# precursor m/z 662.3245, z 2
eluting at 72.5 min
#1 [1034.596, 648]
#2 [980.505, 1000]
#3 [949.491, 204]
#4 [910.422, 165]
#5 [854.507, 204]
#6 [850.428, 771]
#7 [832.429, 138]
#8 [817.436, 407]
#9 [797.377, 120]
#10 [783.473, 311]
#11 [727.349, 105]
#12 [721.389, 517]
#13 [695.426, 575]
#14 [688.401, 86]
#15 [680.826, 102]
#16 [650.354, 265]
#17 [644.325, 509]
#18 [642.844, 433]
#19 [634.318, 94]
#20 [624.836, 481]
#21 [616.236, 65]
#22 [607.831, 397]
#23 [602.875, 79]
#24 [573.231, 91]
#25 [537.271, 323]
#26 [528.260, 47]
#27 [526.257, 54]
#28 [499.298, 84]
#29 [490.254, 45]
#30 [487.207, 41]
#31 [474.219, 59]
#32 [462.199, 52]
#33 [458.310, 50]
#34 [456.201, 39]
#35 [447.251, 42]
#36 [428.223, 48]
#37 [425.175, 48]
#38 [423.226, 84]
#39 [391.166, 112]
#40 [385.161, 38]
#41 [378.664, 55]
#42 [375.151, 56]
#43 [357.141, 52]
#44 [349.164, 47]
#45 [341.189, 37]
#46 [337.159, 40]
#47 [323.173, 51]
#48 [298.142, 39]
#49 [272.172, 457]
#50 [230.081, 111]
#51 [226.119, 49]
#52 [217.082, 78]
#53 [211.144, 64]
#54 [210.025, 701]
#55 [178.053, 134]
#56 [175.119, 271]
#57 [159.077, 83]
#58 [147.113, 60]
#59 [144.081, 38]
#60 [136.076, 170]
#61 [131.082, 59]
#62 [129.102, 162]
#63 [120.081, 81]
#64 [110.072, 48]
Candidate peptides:
1. SATDVEALNM(+31.99)LK: 0.90
PTMs: dioxidation on M10 | Formula: C54H94N14O22S | Monoisotopic mass: 1322.6388 Da | Precursor error: -3.3 ppm | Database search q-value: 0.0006 | Source protein: NADH dehydrogenase subunit 4L (CHLRE_09g402552v5, Q84K56) | Species: Chlamydomonas reinhardtii | Measured neutral mass: 1322.634 Da
Assigned peaks: 129.102 [y1-H2O]; 131.082 [a2]; 147.113 [y1]; 159.077 [b2]; 357.141 [b4-H2O]; 375.151 [b4]; 391.166 [internal LNM(+31.99)]; 423.226 [y3]; 456.201 [b5-H2O]; 462.199 [internal ALNM(+31.99)]; 474.219 [b5]; 537.271 [y4]; 650.354 [y5]; 721.389 [y6]; 832.429 [y7-H2O]; 850.428 [y7]; 949.491 [y8]

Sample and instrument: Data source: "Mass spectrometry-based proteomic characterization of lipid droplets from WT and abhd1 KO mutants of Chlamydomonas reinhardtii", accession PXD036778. Organism(s): Chlamydomonas reinhardtii. Experimental condition: material: isolated lipid droplets; treatment: nitrogen starvation; genotype: abhd1-1 knockout. The enzyme used for digestion was trypsin. Note that the instrument was Q Exactive HF.